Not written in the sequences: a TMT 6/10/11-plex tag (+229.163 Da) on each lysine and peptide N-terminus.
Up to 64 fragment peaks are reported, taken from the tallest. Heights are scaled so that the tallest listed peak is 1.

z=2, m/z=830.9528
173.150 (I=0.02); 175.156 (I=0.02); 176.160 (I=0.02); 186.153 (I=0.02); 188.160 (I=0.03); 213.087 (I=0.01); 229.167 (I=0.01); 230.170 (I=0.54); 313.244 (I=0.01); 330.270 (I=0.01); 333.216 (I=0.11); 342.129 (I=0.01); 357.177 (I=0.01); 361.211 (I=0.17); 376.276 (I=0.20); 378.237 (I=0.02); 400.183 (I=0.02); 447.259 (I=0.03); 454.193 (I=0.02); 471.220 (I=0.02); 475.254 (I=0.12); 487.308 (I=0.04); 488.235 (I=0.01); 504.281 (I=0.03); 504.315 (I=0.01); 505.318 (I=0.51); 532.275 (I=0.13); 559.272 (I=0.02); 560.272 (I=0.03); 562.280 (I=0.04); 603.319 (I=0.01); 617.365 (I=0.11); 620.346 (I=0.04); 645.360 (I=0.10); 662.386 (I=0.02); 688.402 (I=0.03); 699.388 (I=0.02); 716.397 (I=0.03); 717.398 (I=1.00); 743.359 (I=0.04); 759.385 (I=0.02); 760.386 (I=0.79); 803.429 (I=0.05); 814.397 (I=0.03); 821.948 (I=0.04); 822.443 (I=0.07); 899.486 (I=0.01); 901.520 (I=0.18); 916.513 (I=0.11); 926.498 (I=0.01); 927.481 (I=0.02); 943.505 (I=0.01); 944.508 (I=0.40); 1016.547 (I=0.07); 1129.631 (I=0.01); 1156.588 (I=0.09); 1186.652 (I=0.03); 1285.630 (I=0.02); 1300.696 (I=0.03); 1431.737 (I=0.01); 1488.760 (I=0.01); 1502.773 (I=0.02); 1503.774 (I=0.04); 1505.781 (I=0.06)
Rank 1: MNGLDAIPDEK
Assignment confidence: 0.99
Modified residues: only the fixed ones | Molecular formula: C66[13C]8H123N15[15N]2O23S | Mass error: +0.2 ppm | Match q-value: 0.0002 | Residues the ladder does not order: A6-I7
Fragment assignments: 213.087 [int PD], 230.170 [cleaved tag], 333.216 [a1], 342.129 [int PDE], 357.177 [int GLDA], 361.211 [b1], 376.276 [y1], 400.183 [int NGLD], 447.259 [a2], 475.254 [b2], 487.308 [y2-18], 504.281 [a3], 505.318 [y2], 532.275 [b3], 603.319 [y3-17], 617.365 [a4], 620.346 [y3], 645.360 [b4], 699.388 [y4-18], 717.398 [y4], 743.359 [b5-17], 760.386 [b5], 814.397 [b6-17], 821.948 [p-18(2+)], 822.443 [p-17(2+)], 901.520 [y6], 916.513 [a7], 926.498 [b7-18], 927.481 [b7-17], 944.508 [b7], 1016.547 [y7], 1129.631 [y8], 1156.588 [b9], 1186.652 [y9], 1285.630 [b10], 1300.696 [y10]

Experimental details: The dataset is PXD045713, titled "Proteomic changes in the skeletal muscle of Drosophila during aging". Sample: Drosophila melanogaster. Experimental condition: run type: fraction series; strain: w1118; material: thorax (skeletal muscle), male; mixed conditions: age 1 week and 8 weeks; fraction: 12. Digestion of the proteins employed trypsin. Instrument: Orbitrap Fusion, HCD.